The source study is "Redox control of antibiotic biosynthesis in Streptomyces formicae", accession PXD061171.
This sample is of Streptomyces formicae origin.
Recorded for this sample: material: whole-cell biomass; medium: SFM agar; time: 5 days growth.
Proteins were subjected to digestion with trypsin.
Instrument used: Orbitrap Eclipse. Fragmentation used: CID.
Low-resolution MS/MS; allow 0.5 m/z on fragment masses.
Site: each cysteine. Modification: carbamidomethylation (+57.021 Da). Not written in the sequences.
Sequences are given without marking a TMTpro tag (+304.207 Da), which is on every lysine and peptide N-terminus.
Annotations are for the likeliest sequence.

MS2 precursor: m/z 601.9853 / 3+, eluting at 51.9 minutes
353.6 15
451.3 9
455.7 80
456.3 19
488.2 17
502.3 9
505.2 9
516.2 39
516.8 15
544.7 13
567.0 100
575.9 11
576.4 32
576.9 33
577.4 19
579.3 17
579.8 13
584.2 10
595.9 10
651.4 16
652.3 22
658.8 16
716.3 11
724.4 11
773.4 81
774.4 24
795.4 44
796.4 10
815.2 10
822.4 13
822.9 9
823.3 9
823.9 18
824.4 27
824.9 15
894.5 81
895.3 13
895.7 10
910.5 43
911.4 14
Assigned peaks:
m/z 455.7: y9^2
m/z 488.2: y5
m/z 505.2: y10^2
m/z 516.2: b8^2
m/z 544.7: b9^2
m/z 658.8: b11^2
m/z 716.3: y7
m/z 724.4: b5
m/z 773.4: y8
m/z 774.4: y8 13C
m/z 795.4: b6
m/z 796.4: b6 13C
m/z 894.5: b7
m/z 895.3: b7 13C
m/z 910.5: y9
m/z 911.4: y9 13C
Interpretation: GFASGAVHGDLGQGAR - 90%
Modifications: only the fixed ones; Monoisotopic mass: 1802.9348 Da; Matched intensity: 52%; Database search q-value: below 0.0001